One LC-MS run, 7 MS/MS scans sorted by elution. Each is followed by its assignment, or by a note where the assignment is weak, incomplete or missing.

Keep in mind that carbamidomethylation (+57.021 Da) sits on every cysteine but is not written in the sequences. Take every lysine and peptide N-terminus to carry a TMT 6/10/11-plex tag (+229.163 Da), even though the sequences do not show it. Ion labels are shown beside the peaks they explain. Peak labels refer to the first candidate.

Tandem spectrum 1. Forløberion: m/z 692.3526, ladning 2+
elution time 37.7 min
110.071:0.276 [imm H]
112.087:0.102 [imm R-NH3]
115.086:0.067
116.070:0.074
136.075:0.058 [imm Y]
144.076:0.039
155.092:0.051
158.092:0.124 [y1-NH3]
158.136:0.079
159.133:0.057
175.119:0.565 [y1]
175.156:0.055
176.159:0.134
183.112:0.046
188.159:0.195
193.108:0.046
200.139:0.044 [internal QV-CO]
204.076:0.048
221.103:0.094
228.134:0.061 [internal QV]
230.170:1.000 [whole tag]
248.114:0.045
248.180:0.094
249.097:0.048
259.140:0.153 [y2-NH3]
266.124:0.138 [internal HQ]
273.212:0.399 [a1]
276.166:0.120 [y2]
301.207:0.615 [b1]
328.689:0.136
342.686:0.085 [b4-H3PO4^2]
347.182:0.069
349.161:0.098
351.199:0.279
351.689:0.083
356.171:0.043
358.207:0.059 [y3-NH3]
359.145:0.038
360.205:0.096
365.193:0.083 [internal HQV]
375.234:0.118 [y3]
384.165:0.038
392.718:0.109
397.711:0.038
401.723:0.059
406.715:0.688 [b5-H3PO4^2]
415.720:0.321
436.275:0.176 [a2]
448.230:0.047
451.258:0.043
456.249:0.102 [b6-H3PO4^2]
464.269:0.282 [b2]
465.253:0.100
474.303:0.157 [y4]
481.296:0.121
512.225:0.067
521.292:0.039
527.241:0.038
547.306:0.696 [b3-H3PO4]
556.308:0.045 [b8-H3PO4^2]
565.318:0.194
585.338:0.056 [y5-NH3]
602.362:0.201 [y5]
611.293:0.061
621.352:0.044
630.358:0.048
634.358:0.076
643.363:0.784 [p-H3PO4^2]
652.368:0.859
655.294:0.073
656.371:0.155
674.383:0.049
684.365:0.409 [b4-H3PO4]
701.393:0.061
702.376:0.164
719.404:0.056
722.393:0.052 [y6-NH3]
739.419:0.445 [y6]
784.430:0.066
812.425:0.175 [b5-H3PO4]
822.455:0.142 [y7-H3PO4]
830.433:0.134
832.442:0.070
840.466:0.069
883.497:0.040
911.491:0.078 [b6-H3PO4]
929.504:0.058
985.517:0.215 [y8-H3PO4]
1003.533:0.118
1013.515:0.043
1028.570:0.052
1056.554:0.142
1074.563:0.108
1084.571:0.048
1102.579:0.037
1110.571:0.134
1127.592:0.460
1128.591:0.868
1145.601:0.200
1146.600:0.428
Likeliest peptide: AYT[+79.9663]HQVVTR
Estimated probability: 0.99
Chemical formula: C55[13C]4H96N16[15N]O19P | Backbone bonds with an ion: 8 of 8 | Protein's organism: Homo sapiens

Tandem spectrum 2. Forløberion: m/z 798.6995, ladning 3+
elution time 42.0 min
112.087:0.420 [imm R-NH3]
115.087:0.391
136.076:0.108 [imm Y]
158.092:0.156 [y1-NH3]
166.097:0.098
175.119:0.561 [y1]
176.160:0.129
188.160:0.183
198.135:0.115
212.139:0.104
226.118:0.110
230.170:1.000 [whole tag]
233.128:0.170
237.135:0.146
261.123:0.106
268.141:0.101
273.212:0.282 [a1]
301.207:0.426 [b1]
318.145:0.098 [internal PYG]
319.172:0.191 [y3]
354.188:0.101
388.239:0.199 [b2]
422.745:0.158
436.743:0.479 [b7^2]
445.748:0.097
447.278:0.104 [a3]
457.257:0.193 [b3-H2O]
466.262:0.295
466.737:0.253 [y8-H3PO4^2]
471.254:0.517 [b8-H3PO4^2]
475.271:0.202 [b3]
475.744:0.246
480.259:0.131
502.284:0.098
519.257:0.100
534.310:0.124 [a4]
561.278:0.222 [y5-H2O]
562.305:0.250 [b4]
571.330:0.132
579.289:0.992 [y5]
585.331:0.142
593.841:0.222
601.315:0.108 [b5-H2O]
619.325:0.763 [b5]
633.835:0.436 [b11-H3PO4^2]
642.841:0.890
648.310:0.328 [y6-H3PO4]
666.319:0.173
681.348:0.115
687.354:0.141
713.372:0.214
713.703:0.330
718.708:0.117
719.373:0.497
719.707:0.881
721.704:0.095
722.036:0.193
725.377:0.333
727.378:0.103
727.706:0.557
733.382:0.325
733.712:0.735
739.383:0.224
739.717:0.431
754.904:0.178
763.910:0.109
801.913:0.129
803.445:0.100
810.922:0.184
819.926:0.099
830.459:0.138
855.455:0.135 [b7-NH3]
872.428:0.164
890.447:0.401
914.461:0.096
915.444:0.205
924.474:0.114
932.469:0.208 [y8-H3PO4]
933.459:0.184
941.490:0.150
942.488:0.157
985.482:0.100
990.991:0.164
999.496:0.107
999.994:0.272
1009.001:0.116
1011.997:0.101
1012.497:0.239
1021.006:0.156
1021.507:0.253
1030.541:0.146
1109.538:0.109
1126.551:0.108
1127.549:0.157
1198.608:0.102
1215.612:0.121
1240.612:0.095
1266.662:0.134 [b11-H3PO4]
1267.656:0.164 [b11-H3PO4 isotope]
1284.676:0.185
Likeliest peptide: ASSSGPRS[+79.9663]PLDQRS[+79.9663]PYGSR
Estimated probability: 0.99
Chemical formula: C90[13C]4H155N30[15N]O38P2 | Backbone bonds with an ion: 9 of 18 | Protein's organism: Homo sapiens

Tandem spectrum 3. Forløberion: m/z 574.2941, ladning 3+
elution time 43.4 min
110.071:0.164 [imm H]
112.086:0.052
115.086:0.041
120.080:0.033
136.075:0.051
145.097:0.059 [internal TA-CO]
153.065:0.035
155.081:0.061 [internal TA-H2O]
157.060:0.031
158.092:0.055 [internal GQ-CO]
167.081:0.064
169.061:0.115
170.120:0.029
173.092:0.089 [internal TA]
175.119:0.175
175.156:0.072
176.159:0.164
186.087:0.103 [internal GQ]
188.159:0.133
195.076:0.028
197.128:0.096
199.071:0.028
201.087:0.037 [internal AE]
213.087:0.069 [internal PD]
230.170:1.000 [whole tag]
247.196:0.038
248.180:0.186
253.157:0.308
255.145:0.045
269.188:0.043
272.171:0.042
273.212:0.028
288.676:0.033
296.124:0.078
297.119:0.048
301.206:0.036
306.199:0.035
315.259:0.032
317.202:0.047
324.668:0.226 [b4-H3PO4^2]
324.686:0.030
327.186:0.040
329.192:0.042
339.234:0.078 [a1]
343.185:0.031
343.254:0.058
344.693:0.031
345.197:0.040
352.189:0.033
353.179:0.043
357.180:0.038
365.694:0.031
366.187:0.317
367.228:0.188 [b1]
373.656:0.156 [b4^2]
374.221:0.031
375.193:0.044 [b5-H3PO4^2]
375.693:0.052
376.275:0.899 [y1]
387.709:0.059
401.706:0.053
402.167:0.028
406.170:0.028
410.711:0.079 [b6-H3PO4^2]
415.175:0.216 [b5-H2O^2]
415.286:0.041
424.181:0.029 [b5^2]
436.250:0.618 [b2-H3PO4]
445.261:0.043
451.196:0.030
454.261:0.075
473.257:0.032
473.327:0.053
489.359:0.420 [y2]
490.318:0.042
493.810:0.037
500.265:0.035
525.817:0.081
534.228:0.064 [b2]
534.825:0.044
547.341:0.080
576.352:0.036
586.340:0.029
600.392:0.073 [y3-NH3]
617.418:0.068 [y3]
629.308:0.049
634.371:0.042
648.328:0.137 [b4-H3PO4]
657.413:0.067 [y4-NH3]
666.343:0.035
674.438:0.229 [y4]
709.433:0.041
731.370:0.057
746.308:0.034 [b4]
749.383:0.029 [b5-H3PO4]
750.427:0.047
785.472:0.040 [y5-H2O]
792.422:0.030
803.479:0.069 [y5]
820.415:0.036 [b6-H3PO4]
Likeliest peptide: HS[+79.9663]PDTAEGQLK
Estimated probability: 0.99
Chemical formula: C65[13C]8H120N17[15N]2O26P | Backbone bonds with an ion: 9 of 10 | Protein's organism: Homo sapiens

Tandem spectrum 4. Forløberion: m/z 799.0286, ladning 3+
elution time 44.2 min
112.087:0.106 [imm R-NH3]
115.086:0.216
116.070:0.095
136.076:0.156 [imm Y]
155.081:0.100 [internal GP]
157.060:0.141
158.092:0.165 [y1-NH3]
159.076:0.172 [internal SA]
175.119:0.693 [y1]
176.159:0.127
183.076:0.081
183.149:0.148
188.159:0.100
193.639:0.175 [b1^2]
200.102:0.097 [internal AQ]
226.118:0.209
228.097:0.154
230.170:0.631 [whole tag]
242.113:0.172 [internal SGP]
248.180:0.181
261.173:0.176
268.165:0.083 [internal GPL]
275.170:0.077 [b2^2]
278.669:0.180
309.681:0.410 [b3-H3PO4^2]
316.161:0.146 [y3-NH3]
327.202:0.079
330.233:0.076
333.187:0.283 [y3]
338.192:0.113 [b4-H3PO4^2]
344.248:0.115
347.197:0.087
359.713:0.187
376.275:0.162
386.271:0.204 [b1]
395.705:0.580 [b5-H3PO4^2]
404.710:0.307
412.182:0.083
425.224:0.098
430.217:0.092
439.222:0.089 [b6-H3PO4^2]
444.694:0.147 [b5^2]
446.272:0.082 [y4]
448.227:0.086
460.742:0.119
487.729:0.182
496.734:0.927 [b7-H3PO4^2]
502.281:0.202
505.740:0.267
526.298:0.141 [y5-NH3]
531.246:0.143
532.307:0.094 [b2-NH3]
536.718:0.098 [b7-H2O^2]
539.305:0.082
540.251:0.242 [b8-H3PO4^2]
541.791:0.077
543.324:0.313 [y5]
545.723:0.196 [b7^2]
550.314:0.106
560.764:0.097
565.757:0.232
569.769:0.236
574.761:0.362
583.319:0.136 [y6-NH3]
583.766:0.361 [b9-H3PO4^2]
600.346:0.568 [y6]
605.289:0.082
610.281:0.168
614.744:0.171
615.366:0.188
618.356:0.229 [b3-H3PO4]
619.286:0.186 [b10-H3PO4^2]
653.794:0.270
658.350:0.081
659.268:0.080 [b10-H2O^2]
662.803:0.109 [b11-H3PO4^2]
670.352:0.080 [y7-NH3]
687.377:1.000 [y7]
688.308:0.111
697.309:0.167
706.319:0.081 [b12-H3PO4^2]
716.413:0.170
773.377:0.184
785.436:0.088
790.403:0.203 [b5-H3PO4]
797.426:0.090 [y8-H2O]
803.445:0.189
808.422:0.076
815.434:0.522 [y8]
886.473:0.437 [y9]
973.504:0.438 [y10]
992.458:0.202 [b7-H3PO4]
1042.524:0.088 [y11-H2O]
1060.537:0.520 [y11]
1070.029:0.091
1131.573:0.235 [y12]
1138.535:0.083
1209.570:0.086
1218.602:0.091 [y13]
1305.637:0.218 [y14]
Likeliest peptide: RYS[+79.9663]GDSDSSASSAQSGPLGTR
Estimated probability: 0.99
Chemical formula: C90[13C]4H153N29[15N]O41P | Backbone bonds with an ion: 16 of 20 | Protein's organism: Homo sapiens

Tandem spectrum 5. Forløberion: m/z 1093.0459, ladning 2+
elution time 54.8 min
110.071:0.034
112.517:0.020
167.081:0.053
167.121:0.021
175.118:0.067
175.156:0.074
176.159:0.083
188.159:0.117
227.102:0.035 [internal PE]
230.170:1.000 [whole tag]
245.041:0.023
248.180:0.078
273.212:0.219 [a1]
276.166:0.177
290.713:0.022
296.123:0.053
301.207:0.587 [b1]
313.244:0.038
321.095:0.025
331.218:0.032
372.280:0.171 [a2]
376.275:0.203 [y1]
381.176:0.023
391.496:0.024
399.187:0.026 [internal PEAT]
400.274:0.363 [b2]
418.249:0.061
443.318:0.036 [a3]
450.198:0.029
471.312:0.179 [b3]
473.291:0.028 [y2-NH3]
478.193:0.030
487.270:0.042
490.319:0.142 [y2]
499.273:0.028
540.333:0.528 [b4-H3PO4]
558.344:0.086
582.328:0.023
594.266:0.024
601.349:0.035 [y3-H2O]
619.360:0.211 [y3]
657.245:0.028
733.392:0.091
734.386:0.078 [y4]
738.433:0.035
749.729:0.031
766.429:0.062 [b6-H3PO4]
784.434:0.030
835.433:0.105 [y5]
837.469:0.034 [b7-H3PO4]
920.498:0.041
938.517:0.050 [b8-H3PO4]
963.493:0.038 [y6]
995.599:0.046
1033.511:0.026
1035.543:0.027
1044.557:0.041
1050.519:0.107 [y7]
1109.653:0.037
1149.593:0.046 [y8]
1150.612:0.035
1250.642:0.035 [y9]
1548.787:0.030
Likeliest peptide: AVAS[+79.9663]PEATVSQTDENK
Estimated probability: 0.95
Chemical formula: C83[13C]8H152N21[15N]2O36P | Backbone bonds with an ion: 12 of 15

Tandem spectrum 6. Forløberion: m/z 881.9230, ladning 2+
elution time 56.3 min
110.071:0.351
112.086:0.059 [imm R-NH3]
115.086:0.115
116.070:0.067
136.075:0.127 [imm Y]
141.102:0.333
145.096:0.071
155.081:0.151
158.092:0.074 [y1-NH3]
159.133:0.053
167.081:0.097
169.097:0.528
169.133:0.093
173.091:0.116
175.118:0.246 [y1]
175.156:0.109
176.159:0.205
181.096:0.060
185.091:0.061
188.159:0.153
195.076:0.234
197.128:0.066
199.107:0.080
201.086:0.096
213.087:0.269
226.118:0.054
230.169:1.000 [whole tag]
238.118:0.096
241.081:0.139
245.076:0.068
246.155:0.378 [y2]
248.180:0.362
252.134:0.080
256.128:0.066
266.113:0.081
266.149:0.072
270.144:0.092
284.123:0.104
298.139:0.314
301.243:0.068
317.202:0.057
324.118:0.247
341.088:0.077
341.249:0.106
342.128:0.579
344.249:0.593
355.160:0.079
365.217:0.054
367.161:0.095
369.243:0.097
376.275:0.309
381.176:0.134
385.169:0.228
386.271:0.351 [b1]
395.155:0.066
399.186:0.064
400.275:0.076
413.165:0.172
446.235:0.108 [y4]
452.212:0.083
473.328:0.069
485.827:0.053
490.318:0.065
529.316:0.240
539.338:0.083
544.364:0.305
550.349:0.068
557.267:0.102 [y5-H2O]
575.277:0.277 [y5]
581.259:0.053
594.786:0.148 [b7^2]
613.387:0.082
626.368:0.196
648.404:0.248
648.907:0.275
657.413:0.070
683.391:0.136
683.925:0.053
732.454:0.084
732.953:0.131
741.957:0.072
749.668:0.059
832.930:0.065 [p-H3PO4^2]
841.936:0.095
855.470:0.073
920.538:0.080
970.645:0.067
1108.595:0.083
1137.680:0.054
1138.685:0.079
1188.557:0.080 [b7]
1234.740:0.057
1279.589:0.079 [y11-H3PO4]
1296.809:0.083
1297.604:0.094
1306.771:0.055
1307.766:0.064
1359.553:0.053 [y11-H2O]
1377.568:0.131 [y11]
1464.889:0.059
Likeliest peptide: RPYFT[+79.9663]VDEAEAR
Estimated probability: 0.70
Other contenders: RPY[+79.9663]FTVDEAEAR (confidence 0.20)
Protein's organism: Homo sapiens

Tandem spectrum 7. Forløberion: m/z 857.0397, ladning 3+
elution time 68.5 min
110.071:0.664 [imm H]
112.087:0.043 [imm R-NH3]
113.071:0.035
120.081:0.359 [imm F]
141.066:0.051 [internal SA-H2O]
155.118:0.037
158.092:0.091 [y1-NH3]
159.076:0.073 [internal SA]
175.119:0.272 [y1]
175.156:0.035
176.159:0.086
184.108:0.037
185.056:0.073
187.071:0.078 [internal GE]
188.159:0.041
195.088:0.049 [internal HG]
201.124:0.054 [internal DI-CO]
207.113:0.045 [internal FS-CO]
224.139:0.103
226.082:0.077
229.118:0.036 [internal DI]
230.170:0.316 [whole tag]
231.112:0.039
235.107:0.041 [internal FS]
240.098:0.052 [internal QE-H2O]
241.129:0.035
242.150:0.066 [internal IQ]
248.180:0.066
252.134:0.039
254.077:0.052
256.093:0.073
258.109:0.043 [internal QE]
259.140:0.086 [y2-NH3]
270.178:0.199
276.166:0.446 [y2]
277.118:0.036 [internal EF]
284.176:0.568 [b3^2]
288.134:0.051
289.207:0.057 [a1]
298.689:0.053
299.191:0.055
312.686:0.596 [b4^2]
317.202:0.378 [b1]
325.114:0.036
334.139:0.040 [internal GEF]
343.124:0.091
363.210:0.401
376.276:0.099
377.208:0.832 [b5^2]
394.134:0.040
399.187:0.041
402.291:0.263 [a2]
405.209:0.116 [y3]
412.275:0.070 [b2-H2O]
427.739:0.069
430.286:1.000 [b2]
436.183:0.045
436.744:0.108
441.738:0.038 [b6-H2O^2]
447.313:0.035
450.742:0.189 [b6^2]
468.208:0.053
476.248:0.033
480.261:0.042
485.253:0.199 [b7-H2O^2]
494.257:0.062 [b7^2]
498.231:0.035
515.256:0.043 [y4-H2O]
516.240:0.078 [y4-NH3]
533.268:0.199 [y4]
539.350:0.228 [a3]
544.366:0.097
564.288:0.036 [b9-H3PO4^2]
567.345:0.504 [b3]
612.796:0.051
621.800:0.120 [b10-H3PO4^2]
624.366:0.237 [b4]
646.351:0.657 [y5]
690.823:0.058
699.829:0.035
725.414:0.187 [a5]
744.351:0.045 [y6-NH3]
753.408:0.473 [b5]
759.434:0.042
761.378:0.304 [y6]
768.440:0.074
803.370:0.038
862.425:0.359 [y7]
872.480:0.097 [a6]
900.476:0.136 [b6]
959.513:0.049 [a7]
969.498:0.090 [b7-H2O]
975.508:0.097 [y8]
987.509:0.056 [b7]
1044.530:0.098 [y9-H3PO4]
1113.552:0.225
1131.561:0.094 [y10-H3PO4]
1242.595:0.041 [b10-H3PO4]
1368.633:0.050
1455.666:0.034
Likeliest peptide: SLHGEFSAS[+79.9663]DSS[+79.9663]LTDIQETR
Estimated probability: 0.75
Other contenders: SLHGEFSAS[+79.9663]DS[+79.9663]SLTDIQETR (confidence 0.15); SLHGEFS[+79.9663]ASDSS[+79.9663]LTDIQETR (confidence 0.05)
Protein's organism: Homo sapiens

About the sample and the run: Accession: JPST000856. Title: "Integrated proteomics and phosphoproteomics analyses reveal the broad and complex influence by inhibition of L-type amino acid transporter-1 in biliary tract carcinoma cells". Sample: Homo sapiens. The sample: strain: KKU-213; material: biliary tract cancer cells; extract: IMAC phosphopeptide enrichment. For digestion, trypsin was used. Note that the instrument was Q Exactive.